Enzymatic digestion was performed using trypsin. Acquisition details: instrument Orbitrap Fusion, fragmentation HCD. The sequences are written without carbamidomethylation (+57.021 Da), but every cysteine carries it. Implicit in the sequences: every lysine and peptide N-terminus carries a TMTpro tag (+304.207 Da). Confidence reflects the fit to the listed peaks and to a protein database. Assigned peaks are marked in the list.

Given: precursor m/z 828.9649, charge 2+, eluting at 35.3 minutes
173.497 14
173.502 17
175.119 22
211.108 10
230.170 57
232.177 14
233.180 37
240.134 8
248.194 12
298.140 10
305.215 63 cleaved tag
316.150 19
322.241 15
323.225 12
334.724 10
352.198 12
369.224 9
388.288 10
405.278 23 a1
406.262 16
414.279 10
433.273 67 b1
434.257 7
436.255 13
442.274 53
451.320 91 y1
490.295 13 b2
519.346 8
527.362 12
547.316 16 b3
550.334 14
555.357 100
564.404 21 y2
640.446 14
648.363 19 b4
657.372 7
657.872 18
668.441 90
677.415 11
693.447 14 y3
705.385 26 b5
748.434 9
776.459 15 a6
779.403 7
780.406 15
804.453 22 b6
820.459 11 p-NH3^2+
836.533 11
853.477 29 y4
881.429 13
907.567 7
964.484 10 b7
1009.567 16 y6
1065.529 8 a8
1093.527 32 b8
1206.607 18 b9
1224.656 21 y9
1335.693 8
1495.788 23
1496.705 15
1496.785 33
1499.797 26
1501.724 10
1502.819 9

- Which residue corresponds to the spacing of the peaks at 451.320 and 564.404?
  A residue mass of 113.084, that of leucine or isoleucine (L/I), matches the observed gap of 113.084.

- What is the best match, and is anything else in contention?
  #1 QGGTGVCELK 99%

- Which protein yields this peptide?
  Microtubule-actin crosslinking factor 1 (Macf1, M9MMM9), residues 2788 to 2797.